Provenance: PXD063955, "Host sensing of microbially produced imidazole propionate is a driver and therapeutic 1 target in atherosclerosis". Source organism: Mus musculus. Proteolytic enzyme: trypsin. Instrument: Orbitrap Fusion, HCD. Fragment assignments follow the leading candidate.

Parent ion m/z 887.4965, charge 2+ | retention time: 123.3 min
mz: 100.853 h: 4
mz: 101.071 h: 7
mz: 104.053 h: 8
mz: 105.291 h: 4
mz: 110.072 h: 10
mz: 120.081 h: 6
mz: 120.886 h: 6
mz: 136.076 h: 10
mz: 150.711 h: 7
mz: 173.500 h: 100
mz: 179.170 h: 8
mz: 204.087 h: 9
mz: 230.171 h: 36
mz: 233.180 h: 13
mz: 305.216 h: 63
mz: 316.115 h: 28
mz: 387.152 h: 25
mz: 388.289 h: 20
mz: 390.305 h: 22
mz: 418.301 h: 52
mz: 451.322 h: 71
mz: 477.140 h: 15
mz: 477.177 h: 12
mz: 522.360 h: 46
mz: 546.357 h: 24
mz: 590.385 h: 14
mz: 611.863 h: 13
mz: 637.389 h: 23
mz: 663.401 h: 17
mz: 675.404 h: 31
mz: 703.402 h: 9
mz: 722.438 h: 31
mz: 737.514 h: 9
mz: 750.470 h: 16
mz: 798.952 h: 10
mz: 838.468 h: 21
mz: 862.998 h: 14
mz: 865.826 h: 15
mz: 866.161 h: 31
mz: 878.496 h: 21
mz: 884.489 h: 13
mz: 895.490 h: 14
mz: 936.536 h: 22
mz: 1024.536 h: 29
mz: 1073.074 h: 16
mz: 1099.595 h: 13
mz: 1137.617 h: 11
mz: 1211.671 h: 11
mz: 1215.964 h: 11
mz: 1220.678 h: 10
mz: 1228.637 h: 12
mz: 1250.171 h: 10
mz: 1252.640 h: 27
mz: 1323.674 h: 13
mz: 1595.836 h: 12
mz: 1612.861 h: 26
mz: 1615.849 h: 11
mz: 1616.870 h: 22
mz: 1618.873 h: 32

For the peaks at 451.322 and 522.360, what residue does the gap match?
The match is alanine (A): gap 71.038, residue mass 71.037.

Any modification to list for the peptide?
Yes, a TMTpro tag on the N-terminus and a TMTpro tag on K10.

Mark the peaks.
m/z 101.071: imm Q
m/z 136.076: imm Y
m/z 305.216: whole tag
m/z 390.305: a(1)
m/z 418.301: b(1)
m/z 451.322: y(1)
m/z 522.360: y(2)
m/z 546.357: b(2)
m/z 637.389: y(3)
m/z 675.404: b(3)
m/z 750.470: y(4)
m/z 838.468: b(4)
m/z 878.496: p-H2O(2+)
m/z 895.490: b(5)
m/z 936.536: y(6)
m/z 1024.536: b(6)
m/z 1099.595: y(7)
m/z 1137.617: b(7)
m/z 1228.637: y(8)
m/z 1252.640: b(8)
m/z 1323.674: b(9)

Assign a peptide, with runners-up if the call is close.
[TMTpro]-IQEYGELDAK[TMTpro]
Estimated confidence: 99%

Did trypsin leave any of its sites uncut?
No site was missed.

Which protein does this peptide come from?
Protein SDA1 homolog (Sdad1, Q80UZ2), residues 464 to 473.